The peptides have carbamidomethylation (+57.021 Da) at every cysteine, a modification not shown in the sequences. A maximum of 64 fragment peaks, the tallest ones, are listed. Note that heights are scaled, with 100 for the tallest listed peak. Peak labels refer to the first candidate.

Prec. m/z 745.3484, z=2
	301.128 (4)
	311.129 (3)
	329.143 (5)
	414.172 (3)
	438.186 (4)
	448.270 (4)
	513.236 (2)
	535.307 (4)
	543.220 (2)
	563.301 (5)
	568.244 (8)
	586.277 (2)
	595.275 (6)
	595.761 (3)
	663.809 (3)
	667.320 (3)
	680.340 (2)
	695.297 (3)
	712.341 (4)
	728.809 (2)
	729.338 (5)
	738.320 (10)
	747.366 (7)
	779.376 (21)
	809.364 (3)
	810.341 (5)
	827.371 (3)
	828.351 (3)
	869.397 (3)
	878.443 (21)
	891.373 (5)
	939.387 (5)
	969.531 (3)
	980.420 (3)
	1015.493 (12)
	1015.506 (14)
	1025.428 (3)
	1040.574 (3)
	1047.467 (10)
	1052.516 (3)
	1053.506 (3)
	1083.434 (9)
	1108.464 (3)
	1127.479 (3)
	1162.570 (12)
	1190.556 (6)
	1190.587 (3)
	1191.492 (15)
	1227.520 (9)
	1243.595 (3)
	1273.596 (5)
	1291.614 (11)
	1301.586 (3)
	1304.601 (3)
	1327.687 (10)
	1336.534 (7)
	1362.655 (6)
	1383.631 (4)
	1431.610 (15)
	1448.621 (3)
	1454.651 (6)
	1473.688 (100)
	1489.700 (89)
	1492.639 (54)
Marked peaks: b9 (1083.434), b2 (301.128), b3 (438.186), b5 (695.297), y9 (1052.516), y11++ (663.809), y10-H2O++ (586.277)
Candidate sequences:
#1 YHHQEGMEAFLK	0.90
Chemical formula: C67H96N18O19S
Monoisotopic mass: 1488.6820 Da
Mass error: +0.2 ppm
Explained intensity: 5%
Cleavages seen: 5 of 11
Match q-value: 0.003
From protein: Carboxypeptidase M (Cpm, Q80V42)
Location: 22-33
Observed mass: 1488.682 Da
Residues the ladder does not order: Q4-E5, G6-A9, F10-K12

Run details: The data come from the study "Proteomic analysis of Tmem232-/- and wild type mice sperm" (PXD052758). The sample material stems from Mus musculus. Recorded for this sample: material: sperm from caudal epididymis; time: 8 weeks old; multiplexed genotypes: Tmem232 knockout and wild type. Proteins were proteolysed with trypsin. What were the spectra measured on? timsTOF Pro. Charge deconvolution was applied to those fragments whose charge was readable.